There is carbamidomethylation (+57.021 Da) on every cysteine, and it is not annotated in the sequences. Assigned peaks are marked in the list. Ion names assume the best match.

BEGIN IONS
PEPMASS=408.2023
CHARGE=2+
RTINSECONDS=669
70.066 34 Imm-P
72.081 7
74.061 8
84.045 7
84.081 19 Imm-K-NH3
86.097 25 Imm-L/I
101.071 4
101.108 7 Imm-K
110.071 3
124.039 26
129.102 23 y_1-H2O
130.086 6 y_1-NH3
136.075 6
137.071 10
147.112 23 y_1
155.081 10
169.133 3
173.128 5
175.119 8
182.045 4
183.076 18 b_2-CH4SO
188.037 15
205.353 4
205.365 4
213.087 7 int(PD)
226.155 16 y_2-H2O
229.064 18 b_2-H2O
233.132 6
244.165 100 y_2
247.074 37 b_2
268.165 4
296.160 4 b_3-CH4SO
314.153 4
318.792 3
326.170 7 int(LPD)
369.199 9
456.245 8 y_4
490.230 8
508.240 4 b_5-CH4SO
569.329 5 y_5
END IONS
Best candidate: (+42.01)-GM(+15.99)LPDPK, probability 0.85 or something else, probability 0.15
Modifications: acetylation on the N-terminus and oxidation on M2
Chemical formula: C35H58N8O12S
Precursor error: +0.7 ppm
Matched intensity: 70%
Backbone bonds with an ion: 4 of 6
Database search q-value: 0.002
Observed mass: 814.390 Da

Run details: Material from Mus musculus was analysed. Sample details: genotype: wild type; treatment: IgG control pull-down. Protein cleavage by trypsin. The instrument in this experiment was Q Exactive; ions were fragmented by HCD.